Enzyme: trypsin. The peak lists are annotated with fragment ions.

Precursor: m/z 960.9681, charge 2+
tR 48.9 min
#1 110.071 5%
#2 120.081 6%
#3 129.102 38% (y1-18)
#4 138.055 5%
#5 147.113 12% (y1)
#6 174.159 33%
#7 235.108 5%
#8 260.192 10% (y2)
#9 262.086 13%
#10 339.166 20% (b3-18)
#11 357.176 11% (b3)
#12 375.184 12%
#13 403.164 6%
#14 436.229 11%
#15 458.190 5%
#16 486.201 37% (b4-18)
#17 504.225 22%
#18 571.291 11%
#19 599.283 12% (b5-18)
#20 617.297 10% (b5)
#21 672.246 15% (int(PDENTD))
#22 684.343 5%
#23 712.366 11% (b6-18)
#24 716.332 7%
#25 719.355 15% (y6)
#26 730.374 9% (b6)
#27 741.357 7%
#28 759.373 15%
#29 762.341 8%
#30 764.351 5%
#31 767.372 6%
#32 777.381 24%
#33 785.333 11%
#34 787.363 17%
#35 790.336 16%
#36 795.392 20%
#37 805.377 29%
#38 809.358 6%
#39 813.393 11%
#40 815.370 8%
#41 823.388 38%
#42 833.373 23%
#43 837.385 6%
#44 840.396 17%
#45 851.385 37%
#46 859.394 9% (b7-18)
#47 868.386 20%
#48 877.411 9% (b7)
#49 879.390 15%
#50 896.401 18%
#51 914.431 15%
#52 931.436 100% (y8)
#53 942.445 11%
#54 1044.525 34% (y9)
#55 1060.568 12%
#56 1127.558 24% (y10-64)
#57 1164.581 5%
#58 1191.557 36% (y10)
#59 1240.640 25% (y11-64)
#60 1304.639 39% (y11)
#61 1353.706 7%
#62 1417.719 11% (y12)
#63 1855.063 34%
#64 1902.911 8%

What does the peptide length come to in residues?
16 residues in total.

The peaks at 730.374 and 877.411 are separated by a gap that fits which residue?
The spacing comes out at 147.037. That corresponds to methionine (M) with oxidation, residue mass 147.035.

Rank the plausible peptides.
1) ELNM(+15.99)IIM(+15.99)LPDENTDLK - 99%

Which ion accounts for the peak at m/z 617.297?
m/z 617.297: b5, the first 5 residues (ELNMI), charge 1+.